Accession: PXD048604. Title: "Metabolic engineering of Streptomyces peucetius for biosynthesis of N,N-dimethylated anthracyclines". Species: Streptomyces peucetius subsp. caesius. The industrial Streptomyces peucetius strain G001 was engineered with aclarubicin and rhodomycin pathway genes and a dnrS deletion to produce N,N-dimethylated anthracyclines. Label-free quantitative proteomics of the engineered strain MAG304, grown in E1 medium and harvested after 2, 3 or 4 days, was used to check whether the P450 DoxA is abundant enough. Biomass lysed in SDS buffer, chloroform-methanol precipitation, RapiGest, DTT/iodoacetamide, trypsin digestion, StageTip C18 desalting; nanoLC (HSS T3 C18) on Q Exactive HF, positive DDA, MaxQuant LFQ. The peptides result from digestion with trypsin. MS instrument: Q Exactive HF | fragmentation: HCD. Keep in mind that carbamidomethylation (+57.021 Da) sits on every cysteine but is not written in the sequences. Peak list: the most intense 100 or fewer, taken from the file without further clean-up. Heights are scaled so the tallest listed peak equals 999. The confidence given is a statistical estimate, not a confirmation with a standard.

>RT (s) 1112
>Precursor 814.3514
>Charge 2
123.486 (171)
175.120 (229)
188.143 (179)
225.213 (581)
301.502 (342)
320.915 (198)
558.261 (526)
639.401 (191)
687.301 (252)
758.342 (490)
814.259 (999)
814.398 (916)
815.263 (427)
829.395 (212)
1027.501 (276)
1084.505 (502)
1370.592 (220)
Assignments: y1 +R at 175.120 | y6 at 558.261 | y7 +E at 687.301 | y8 +A at 758.342 | y9 +A at 829.395 | y12 +GPT at 1084.505 | y16 at 1370.592
Match: EQGGGDGPTAAEGPGGDR
Confidence: highly likely
Mods: none
Formula: C63H98N22O29
Monoisotopic mass: 1626.6870 Da
Neutral mass: 1626.688 Da